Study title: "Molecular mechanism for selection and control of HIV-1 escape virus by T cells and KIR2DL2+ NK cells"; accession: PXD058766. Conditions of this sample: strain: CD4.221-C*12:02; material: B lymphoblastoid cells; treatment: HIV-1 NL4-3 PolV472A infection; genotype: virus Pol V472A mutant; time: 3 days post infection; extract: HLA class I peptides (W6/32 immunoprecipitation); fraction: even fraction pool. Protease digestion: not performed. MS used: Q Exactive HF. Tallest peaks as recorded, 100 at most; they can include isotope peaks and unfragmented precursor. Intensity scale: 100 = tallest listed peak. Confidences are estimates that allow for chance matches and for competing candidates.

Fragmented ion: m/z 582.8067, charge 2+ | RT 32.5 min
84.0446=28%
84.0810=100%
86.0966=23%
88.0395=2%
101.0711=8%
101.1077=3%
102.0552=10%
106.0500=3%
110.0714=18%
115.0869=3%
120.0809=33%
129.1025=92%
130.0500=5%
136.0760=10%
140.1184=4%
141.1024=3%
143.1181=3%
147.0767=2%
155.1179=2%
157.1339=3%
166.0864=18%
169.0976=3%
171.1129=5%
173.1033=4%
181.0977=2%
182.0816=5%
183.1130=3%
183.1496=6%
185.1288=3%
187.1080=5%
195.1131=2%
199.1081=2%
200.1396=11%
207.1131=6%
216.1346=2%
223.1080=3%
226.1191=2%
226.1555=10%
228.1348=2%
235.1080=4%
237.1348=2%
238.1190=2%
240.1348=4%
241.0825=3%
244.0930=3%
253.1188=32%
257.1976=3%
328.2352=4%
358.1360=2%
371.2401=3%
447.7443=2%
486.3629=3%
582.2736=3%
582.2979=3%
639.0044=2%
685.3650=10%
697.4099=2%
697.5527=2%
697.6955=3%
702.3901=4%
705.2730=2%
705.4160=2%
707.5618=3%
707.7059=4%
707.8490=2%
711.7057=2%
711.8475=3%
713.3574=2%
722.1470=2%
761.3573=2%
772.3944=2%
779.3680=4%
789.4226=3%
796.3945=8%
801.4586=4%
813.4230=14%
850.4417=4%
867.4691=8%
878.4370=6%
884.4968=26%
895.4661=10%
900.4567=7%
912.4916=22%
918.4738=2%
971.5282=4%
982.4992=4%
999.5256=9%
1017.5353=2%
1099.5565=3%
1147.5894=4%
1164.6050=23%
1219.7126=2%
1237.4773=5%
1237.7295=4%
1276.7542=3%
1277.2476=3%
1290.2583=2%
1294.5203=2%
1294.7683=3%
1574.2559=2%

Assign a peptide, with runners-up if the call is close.
KAKQNDQVSF (confident, 99%)

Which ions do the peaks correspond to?
166.0864 = y1, 253.1188 = y2, 200.1396 = b2, 328.2352 = b3, 685.3650 = b6, 813.4230 = b7, 912.4916 = b8, 999.5256 = b9, 235.1080 = y2-H2O, 183.1130 = b2-NH3, 796.3945 = b7-NH3, 895.4661 = b8-NH3, 447.7443 = b8-H2O 2+, 982.4992 = b9-NH3, 101.1077 = a1, 884.4968 = a8, 971.5282 = a9, 1164.6050 = precursor, 358.1360 = int. QND, 84.0446 = Imm-Q-NH3, 84.0810 = Imm-K-NH3, 88.0395 = Imm-D, 101.0711 = Imm-Q, 120.0809 = Imm-F

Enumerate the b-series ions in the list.
b2, b3, b6, b7, b8 and b9.

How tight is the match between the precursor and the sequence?
Error +4.6 ppm vs. calculated m/z 582.8040.